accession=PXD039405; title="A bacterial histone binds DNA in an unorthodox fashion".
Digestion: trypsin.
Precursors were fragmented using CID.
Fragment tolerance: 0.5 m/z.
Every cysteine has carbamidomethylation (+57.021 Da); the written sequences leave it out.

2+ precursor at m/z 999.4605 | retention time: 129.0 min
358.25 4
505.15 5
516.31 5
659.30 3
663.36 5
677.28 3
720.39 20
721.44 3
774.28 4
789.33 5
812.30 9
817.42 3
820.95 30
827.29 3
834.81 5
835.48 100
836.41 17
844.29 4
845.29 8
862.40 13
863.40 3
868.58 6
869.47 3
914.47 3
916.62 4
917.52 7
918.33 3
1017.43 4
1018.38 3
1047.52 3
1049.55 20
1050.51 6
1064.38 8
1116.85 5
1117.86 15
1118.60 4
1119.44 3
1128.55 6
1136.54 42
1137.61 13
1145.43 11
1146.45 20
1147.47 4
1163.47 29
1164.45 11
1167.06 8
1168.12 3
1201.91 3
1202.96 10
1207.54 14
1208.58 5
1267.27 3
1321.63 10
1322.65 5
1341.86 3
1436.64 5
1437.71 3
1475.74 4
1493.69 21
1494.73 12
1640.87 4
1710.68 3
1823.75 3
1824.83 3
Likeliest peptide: DELFGDNASDVN[+0.9840]GFEVLR, probability 0.95
Modified residues: deamidation on N12 | Calculated monoisotopic mass: 1996.9014 Da | Matched intensity: 84% | Cleavages seen: 14 of 17 | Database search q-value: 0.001 | Source protein: Hemolysin-type calcium binding protein / bacteriocin (frpC, Q6ML14) | Organism: Bdellovibrio bacteriovorus | Stretches of unproven order: D1-L3, E15-V16
Labelled peaks:
358.25 4 b3
505.15 5 b4
516.31 5 y4
659.30 3 b6-H2O
663.36 5 y5
677.28 3 b6
720.39 20 y6
721.44 3 y6 iso1
774.28 4 b7-NH3
789.33 5 ?
812.30 9 ?
817.42 3 y7-H2O
820.95 30 y15^2+
827.29 3 ?
834.81 5 ?
835.48 100 y7
836.41 17 y7 iso1
844.29 4 b8-H2O
845.29 8 b8-NH3
862.40 13 b8
863.40 3 b8 iso1
868.58 6 ?
869.47 3 ?
914.47 3 ?
916.62 4 y8-H2O
917.52 7 y8-NH3
918.33 3 y8-NH3 iso1
1017.43 4 ?
1018.38 3 ?
1047.52 3 b10-NH3
1049.55 20 y9
1050.51 6 y9 iso1
1064.38 8 b10
1116.85 5 ?
1117.86 15 ?
1118.60 4 y10-H2O
1119.44 3 ?
1128.55 6 ?
1136.54 42 y10
1137.61 13 y10 iso1
1145.43 11 b11-H2O
1146.45 20 b11-NH3
1147.47 4 b11-NH3 iso1
1163.47 29 b11
1164.45 11 b11 iso1
1167.06 8 ?
1168.12 3 ?
1201.91 3 ?
1202.96 10 ?
1207.54 14 y11
1208.58 5 y11 iso1
1267.27 3 ?
1321.63 10 y12
1322.65 5 y12 iso1
1341.86 3 ?
1436.64 5 y13
1437.71 3 y13 iso1
1475.74 4 y14-H2O
1493.69 21 y14
1494.73 12 y14 iso1
1640.87 4 y15
1710.68 3 b16
1823.75 3 b17
1824.83 3 b17 iso1